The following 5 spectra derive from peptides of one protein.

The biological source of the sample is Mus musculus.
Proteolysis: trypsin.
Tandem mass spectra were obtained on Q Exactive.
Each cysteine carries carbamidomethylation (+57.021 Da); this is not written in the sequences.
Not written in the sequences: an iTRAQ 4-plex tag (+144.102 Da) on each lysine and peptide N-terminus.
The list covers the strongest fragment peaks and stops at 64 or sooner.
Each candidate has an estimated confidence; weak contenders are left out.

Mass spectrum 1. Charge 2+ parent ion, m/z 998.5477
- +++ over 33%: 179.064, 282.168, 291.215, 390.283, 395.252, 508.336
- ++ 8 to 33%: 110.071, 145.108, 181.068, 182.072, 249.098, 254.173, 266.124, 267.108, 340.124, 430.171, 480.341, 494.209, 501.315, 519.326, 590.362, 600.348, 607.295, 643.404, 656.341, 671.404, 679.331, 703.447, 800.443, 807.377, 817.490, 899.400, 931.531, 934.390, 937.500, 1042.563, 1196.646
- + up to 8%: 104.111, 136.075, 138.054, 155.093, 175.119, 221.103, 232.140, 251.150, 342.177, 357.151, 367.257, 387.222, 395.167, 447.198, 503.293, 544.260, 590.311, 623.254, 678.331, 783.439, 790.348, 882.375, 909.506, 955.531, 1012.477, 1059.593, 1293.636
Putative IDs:
  HLLYEHQNNLAEVK (confidence 99%)
Identified fragments: {"110.071": "imm H", "136.075": "imm Y", "145.108": "intact tag", "249.098": "int EH-H2O", "254.173": "a1", "266.124": "int HQ", "267.108": "int EH", "282.168": "b1", "291.215": "y1", "342.177": "int NNL", "357.151": "int QNN", "367.257": "a2", "390.283": "y2", "395.167": "int EHQ", "395.252": "b2", "430.171": "int YEH", "480.341": "a3", "494.209": "int HQNN", "501.315": "y3-H2O", "508.336": "b3", "519.326": "y3", "590.362": "y4", "643.404": "a4", "671.404": "b4", "703.447": "y5", "800.443": "b5", "817.490": "y6", "909.506": "a6", "931.531": "y7", "937.500": "b6", "1042.563": "y8-NH3", "1059.593": "y8", "1196.646": "y9", "1293.636": "b9"}

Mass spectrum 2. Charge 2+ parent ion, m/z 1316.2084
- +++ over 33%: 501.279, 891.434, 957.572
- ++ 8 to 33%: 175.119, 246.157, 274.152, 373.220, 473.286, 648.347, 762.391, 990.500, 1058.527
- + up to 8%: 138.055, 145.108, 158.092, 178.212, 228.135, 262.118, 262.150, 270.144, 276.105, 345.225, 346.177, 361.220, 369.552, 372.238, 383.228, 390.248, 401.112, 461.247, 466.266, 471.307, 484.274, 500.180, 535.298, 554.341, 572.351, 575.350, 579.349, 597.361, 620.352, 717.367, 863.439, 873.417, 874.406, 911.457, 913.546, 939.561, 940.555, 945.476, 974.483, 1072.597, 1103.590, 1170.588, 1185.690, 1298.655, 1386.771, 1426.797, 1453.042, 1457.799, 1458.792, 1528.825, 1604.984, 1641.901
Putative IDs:
  EVQFNEVLAASNLDPTALTLVSR (confidence 99%)
Identified fragments: {"145.108": "intact tag", "158.092": "y1-NH3", "175.119": "y1", "228.135": "int VQ", "246.157": "a1", "262.118": "int FN", "262.150": "y2", "270.144": "int PTA", "274.152": "b1", "345.225": "a2", "361.220": "y3", "373.220": "b2", "383.228": "int PTAL", "473.286": "a3", "484.274": "int PTALT", "501.279": "b3", "575.350": "y5", "597.361": "int PTALTL", "620.352": "a4", "648.347": "b4", "762.391": "b5", "863.439": "a6", "873.417": "b6-H2O", "874.406": "b6-NH3", "891.434": "b6", "939.561": "y9-H2O", "940.555": "y9-NH3", "957.572": "y9", "990.500": "b7", "1072.597": "y10", "1103.590": "b8", "1185.690": "y11", "1386.771": "y13", "1457.799": "y14", "1458.792": "y14 13C", "1528.825": "y15", "1641.901": "y16"}

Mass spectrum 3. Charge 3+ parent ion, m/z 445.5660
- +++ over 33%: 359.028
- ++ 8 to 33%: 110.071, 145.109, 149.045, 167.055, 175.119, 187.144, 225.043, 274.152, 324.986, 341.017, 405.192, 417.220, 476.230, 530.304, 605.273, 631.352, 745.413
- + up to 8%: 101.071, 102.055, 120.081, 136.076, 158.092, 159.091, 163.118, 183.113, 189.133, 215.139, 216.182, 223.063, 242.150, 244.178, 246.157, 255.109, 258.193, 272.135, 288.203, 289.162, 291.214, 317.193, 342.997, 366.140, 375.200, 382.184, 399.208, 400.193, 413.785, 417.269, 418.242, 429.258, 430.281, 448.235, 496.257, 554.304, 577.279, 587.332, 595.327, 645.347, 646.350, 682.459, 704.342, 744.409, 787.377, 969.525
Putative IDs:
  EMAEVTLQNR (confidence 99%)
Identified fragments: {"101.071": "imm Q", "102.055": "imm E", "145.109": "intact tag", "158.092": "y1-NH3", "175.119": "y1", "246.157": "a1", "272.135": "y2-NH3", "274.152": "b1", "289.162": "y2", "399.208": "y3-H2O", "400.193": "y3-NH3", "405.192": "b2", "417.220": "y3", "448.235": "a3", "476.230": "b3", "530.304": "y4", "577.279": "a4", "605.273": "b4", "631.352": "y5", "704.342": "b5", "787.377": "b6-H2O"}

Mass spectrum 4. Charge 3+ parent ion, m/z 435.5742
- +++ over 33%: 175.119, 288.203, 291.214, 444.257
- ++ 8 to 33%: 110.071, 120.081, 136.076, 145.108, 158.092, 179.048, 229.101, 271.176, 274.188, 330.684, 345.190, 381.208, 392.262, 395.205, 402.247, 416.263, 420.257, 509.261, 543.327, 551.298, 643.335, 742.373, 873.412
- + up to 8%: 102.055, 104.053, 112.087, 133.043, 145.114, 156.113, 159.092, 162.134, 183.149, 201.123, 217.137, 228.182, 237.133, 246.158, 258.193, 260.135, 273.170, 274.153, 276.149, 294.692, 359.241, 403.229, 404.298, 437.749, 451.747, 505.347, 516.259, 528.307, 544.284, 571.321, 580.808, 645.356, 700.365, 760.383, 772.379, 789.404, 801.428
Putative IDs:
  MLRDELDLR (confidence 99%)
Identified fragments: {"102.055": "imm E", "104.053": "imm M", "112.087": "imm R-NH3", "145.108": "intact tag", "158.092": "y1-NH3", "175.119": "y1", "271.176": "y2-NH3", "273.170": "b3²⁺", "276.149": "b1", "288.203": "y2", "330.684": "b4²⁺", "395.205": "b5²⁺", "403.229": "y3", "451.747": "b6²⁺", "509.261": "b7²⁺", "528.307": "b3-NH3", "643.335": "b4-NH3", "645.356": "y5", "742.373": "y6-H2O", "760.383": "y6", "772.379": "b5-NH3", "789.404": "b5"}

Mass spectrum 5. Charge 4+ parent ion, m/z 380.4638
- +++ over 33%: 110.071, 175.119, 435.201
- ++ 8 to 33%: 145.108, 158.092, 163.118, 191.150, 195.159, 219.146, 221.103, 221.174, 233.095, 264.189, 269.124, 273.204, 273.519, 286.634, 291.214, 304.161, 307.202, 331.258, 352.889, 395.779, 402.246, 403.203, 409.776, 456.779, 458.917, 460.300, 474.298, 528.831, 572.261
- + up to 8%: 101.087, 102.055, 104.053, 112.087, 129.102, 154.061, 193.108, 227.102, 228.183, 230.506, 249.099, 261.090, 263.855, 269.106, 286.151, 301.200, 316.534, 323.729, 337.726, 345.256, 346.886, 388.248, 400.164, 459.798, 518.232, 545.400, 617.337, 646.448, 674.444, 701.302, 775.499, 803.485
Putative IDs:
  KKEEHMER (confidence 99%)
Identified fragments: {"102.055": "imm E", "104.053": "imm M", "110.071": "imm H", "112.087": "imm R-NH3", "145.108": "intact tag", "158.092": "y1-NH3", "175.119": "y1", "230.506": "b2³⁺", "233.095": "int ME-CO", "261.090": "int ME", "269.106": "int HM", "273.519": "b3³⁺", "286.151": "y2-H2O", "286.634": "y4²⁺", "304.161": "y2", "316.534": "b4³⁺", "345.256": "b2²⁺", "402.246": "int KE", "409.776": "b3²⁺", "435.201": "y3", "474.298": "b4²⁺", "572.261": "y4", "701.302": "y5"}

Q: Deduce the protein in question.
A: Dynein regulatory complex subunit 4 (Gas8, Q60779).

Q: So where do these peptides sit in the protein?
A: HLLYEHQNNLAEVK (104-117), MLRDELDLR (195-203), KKEEHMER (260-267), EMAEVTLQNR (268-277), EVQFNEVLAASNLDPTALTLVSR (382-404).

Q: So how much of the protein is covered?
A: Coverage 13% (64/478 residues).